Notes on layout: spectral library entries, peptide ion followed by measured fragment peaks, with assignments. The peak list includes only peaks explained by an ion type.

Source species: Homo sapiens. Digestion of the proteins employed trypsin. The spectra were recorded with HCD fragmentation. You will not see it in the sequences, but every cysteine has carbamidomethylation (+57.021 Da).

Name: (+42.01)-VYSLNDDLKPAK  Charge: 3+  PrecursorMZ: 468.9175
[114.092,89] a1
[129.102,100] y1-H2O
[130.086,20] y1-NH3
[136.076,49] immonium Y
[141.102,10] int. PA-CO
[147.113,25] y1
[169.097,8] int. PA
[201.123,20] y2-NH3
[218.150,12] y2
[230.077,14] int. ND
[242.186,5] int. LK
[277.155,24] a2
[297.192,5] y3-H2O
[305.150,5] b2
[315.203,39] y3
[345.104,17] int. NDD
[374.171,8] b3-H2O
[392.181,4] b3
[443.296,6] y4
[458.186,5] int. LNDD
[786.442,7] y7
[900.481,10] y8
Certainty: 99%

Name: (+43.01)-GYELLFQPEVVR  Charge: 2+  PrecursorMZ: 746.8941
[101.071,5] immonium Q
[102.055,4] immonium E
[120.081,17] immonium F
[136.076,65] immonium Y
[175.119,20] y1
[227.102,3] int. PE
[236.103,5] a2
[264.097,48] b2
[274.186,6] y2
[276.134,3] int. FQ
[293.112,15] int. YE
[326.171,6] int. PEV
[365.144,6] a3
[373.256,5] y3
[393.140,100] b3
[406.198,3] int. YEL
[506.224,34] b4
[582.328,7] y5-NH3
[599.350,47] y5
[619.309,5] b5
[709.396,3] y6-H2O
[710.387,6] y6-NH3
[727.408,23] y6
[874.477,62] y7
[987.562,34] y8
[1100.643,13] y9
Certainty: 99%

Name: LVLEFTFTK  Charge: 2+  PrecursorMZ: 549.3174
[120.082,4] immonium F
[129.103,2] y1-H2O
[147.113,3] y1
[185.165,67] a2
[213.160,37] b2
[215.139,9] int. LE-CO
[243.135,9] int. LE
[248.161,8] y2
[249.123,3] int. FT
[326.245,3] b3
[378.168,4] int. EFT
[395.229,10] y3
[496.280,15] y4
[643.345,34] y5
[754.378,4] y6-H2O
[772.387,36] y6
[867.464,7] y7-H2O
[885.473,100] y7
[984.542,13] y8
Certainty: 99%

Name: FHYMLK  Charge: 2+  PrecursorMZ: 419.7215
[110.073,36] immonium H
[120.083,58] immonium F
[129.104,63] y1-H2O
[130.088,52] y1-NH3
[136.078,5] immonium Y
[147.115,65] y1
[242.190,5] y2-H2O
[257.144,35] a2
[260.201,49] y2
[267.120,20] int. YM-CO
[273.139,12] int. HY-CO
[285.139,100] b2
[295.115,30] int. YM
[301.134,23] int. HY
[346.188,34] y5^2
[391.244,18] y3
[408.203,3] int. YML
[432.177,17] int. HYM
[448.205,64] b3
[545.263,17] int. HYML
[554.309,66] y4
[579.246,17] b4
[691.371,23] y5
Certainty: 99%

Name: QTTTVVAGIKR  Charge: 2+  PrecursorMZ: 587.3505
[84.045,16] immonium Q-NH3
[84.081,8] immonium K-NH3
[86.097,9] immonium L/I
[101.071,28] a1
[175.119,55] y1
[202.118,8] a2
[212.103,12] b2-H2O
[230.113,16] b2
[414.195,12] b4-H2O
[415.182,10] b4-NH3
[473.320,46] y4
[544.359,74] y5
[578.346,57] precursor-H2O^2
[643.424,100] y6
[742.492,43] y7
[843.541,40] y8
[944.600,64] y9
Certainty: 99%